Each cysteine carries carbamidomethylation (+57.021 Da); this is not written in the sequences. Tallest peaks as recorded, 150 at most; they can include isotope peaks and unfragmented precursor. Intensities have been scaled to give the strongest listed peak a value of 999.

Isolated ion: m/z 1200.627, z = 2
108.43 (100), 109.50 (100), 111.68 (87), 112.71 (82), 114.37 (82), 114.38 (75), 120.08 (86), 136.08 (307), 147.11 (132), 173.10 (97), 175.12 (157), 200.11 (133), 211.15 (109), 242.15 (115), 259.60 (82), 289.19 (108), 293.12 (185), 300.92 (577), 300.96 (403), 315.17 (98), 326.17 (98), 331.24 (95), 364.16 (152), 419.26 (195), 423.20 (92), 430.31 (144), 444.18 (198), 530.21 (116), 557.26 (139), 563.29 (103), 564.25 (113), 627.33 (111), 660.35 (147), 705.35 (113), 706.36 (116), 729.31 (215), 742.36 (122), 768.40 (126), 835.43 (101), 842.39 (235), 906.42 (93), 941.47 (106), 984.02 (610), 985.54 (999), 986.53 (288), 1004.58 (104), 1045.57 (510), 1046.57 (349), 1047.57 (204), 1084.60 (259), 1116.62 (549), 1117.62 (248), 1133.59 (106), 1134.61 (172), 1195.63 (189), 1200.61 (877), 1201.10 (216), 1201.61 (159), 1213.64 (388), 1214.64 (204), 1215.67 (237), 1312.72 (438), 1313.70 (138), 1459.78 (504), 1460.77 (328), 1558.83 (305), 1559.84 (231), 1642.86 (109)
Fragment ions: 120.08 = immonium F, 147.11 = y1, 200.11 = b2, 331.24 = y3, 430.31 = y4, 444.18 = b4, 557.26 = b5, 660.35 = y6, 729.31 = b7, 842.39 = b8, 941.47 = b9, 985.54 = y9, 986.53 = y9 13C, 1084.60 = y10, 1195.63 = y11-H2O, 1213.64 = y11, 1214.64 = y11 13C, 1312.72 = y12, 1459.78 = y13, 1460.77 = y13 13C, 1558.83 = y14, 1559.84 = y14 13C
Best hit: AQDELGDIVFVEVPEVDDVLAK
Probability: 99%
Chemical formula: C107H170N24O38
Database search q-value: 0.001
Source protein: Glycine cleavage system H protein (gcvH, A0A1D2LX22)
Position in protein: 31-52
Observed mass: 2399.239 Da
Cleavage: one end was not made by the enzyme

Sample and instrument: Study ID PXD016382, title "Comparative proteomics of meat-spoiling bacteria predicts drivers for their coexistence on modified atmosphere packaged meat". Sample conditions: material: bacterial cells; medium: meat simulation medium; time: exponential growth phase. Digestion protease: trypsin. These are HCD spectra acquired on Q Exactive HF-X.